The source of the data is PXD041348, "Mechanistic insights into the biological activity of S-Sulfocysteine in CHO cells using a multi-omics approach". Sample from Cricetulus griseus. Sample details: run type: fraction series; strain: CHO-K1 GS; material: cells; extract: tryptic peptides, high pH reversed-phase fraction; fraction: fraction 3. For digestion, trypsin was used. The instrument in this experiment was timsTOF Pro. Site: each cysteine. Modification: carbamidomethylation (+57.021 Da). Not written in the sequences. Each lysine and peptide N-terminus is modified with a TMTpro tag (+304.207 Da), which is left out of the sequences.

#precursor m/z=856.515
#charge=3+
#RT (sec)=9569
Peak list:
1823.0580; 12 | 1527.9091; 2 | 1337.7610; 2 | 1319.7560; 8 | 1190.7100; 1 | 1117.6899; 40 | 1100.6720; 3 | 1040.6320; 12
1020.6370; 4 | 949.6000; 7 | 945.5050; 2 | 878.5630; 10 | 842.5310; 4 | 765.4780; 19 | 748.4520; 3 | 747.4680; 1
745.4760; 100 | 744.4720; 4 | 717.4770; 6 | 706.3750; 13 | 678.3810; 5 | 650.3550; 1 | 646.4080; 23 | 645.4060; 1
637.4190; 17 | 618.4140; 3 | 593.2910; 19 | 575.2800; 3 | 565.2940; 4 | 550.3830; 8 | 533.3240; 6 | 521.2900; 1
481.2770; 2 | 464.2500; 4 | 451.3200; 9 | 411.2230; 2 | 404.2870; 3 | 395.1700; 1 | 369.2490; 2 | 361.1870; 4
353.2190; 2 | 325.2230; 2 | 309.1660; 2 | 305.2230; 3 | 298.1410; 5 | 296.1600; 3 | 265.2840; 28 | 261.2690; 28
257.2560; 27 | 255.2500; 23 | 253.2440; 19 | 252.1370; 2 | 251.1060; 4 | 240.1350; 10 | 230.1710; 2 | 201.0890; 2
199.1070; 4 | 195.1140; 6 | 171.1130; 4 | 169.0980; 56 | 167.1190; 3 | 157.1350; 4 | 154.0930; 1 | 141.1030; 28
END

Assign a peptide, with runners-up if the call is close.
VELVPPTPAEIPAAIQSVK
Estimated confidence: high

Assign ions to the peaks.
745.4760	b4
169.0980	int PA
1117.6899	y8
141.1030	int PA-CO
646.4080	b3
593.2910	int PPTPAE
765.4780	y4
637.4190	y3
1040.6320	b7
1823.0580	y15
878.5630	y5
240.1350	int PAA
451.3200	y1
1319.7560	b10-H2O
550.3830	y2
949.6000	y6
195.1140	int PP
533.3240	b2
298.1410	int PAE
464.2500	int PPTPA
171.1130	int PT-CO
842.5310	b5
199.1070	int PT
1020.6370	y7
167.1190	int PP-CO
618.4140	a3
748.4520	y4-NH3
296.1600	int PPT
1100.6720	y8-NH3
404.2870	b1
1527.9091	y12
411.2230	int PAEI
353.2190	int IPAA
1337.7610	b10
201.0890	int AE
481.2770	int PAAIQ
1190.7100	b9-H2O
747.4680	y4-H2O

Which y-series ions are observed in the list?
y1, y2, y3, y4, y5, y6, y7, y8, y12 and y15.

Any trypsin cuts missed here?
None present.